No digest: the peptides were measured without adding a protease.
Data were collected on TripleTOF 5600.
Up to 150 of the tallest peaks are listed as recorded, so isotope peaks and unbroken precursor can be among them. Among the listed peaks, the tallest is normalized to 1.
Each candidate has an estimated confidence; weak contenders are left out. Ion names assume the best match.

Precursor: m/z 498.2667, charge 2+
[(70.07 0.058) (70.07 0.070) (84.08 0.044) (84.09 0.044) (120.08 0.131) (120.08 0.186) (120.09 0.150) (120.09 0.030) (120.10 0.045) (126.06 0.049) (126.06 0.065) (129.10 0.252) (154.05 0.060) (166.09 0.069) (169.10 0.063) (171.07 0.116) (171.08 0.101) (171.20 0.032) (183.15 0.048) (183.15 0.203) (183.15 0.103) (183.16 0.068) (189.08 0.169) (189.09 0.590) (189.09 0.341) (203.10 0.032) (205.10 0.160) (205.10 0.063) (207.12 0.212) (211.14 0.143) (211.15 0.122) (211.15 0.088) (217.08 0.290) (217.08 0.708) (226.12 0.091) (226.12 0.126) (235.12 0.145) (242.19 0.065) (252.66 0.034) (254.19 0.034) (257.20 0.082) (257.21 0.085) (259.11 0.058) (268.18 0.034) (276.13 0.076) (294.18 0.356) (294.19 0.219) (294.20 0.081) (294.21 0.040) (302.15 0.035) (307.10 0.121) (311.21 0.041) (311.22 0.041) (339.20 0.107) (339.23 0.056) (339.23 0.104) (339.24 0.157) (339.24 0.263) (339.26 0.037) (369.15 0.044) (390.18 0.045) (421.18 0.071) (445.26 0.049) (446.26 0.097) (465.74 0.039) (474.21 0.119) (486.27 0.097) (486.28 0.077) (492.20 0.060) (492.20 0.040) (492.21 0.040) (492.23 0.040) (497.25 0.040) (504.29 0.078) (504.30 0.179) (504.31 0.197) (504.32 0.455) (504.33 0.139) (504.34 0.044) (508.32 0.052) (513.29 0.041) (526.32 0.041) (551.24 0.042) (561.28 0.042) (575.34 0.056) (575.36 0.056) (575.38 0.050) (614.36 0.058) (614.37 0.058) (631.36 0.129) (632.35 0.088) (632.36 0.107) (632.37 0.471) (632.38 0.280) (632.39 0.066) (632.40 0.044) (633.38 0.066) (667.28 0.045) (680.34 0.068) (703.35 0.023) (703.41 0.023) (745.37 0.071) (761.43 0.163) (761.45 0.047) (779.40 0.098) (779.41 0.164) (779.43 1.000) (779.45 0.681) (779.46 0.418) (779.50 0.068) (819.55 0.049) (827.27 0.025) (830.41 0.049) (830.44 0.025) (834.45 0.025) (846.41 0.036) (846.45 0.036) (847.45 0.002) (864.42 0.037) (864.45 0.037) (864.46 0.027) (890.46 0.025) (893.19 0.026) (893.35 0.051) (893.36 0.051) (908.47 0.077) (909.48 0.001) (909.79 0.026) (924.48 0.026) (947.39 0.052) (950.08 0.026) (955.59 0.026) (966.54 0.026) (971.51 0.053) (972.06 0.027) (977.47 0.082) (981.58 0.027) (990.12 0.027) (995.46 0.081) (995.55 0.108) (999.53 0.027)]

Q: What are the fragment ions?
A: b2 = 217.08; y7 = 779.45; a2 = 189.09; y6 = 632.37; y4 = 504.32; y2 = 294.18; internal-PIK = 339.24; F immonium = 120.08; internal-GAPI = 339.20; internal-GAP = 226.12; y8 = 908.47; internal-FGA = 276.13; b4 = 421.18; y1 = 166.09; P immonium = 70.07; y5 = 575.36; K-NH3 immonium = 84.08; b5 = 492.21; y4++ = 252.66; y8-H2O = 890.46; b8 = 830.44; y8 iso1 = 909.48

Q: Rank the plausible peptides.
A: SEFGAPIKF (prob. 0.99)